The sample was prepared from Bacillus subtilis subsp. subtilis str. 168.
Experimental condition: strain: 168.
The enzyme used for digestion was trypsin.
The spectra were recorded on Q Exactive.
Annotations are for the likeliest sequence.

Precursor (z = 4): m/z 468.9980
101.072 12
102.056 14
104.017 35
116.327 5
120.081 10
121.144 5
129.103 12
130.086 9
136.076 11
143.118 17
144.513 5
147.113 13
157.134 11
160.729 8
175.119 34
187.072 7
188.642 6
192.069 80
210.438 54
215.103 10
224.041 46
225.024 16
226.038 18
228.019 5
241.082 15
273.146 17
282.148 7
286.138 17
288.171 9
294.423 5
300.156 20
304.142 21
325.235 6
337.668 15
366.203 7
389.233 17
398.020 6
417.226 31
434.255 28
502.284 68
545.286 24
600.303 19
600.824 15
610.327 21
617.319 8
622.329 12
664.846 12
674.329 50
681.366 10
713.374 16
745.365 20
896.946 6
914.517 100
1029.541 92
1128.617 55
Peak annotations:
175.119,y1
130.086,y3³⁺
502.284,y4
914.517,y8
1029.541,y9
1128.617,y10
664.846,y12²⁺
304.142,b2
417.226,b3
545.286,b4
273.146,b4²⁺
674.329,b5
337.668,b5²⁺
745.365,b6
300.156,y5-H2O²⁺
713.374,y6-NH3
610.327,b5-CH4SO
681.366,b6-CH4SO
389.233,a3
187.072,internal-DA
215.103,internal-VD
286.138,internal-AVD
101.072,imm(Q)
102.056,imm(E)
Rank 1: RM(ox)LQEAVDALIDNGRR [secure, 99%]
PTMs: oxidation on M2
Chemical formula: C76H133N27O26S
Theoretical neutral mass: 1871.9636 Da
Bonds covered: 10 of 15
Protein match: DNA-directed RNA polymerase subunit beta' (rpoC, P37871)
Protein positions: 286-301
Protein's organism: Bacillus subtilis
Neutral mass: 1871.963 Da
Stretches of unproven order: R1-M2, A9-D12, G14-R15